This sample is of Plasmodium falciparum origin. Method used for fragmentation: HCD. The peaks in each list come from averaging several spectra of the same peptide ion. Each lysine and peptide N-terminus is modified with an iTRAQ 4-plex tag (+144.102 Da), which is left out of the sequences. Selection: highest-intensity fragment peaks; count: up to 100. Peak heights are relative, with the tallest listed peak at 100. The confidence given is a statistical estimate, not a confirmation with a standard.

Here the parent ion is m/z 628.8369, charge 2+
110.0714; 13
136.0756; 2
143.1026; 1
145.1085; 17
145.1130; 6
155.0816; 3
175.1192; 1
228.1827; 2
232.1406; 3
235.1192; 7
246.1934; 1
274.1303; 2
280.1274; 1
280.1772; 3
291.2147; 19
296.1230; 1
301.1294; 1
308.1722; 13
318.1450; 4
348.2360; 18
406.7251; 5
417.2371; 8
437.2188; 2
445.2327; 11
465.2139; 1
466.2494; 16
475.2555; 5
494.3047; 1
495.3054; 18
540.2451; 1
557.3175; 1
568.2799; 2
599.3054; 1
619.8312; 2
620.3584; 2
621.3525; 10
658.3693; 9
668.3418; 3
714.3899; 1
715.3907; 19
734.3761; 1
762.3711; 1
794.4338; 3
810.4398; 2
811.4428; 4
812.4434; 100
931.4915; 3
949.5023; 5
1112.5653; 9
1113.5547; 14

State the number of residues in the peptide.
The peptide has 8 residues.

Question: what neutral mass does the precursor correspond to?
1255.659 Da, i.e. (m/z − 1.00728) × 2.

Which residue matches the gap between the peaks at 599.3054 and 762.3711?
Observed 163.0657, residue mass 163.0633, matched to tyrosine (Y).

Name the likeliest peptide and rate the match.
YHPGYFGK
Est. probability: 0.99
Also possible: none

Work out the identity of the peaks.
291.2147 -> y_1; 348.2360 -> y_2; 495.3054 -> y_3; 658.3693 -> y_4; 715.3907 -> y_5; 812.4434 -> y_6; 406.7251 -> y_6++; 949.5023 -> y_7; 475.2555 -> y_7++; 308.1722 -> b_1; 445.2327 -> b_2; 599.3054 -> b_4; 762.3711 -> b_5; 280.1772 -> a_1; 417.2371 -> a_2; 734.3761 -> a_5; 619.8312 -> precursor-H2O++; 155.0816 -> internal-PG; 235.1192 -> internal-HP; 318.1450 -> internal-PGY; 465.2139 -> internal-PGYF; 110.0714 -> imm(H); 136.0756 -> imm(Y); 145.1085 -> tag ion

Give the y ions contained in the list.
y1, y2, y3, y4, y5, y6 and y7.

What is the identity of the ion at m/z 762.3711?
For m/z 762.3711, the assignment is b_5: the first 5 residues (YHPGY), charge 1+.

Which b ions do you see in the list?
b1, b2, b4 and b5.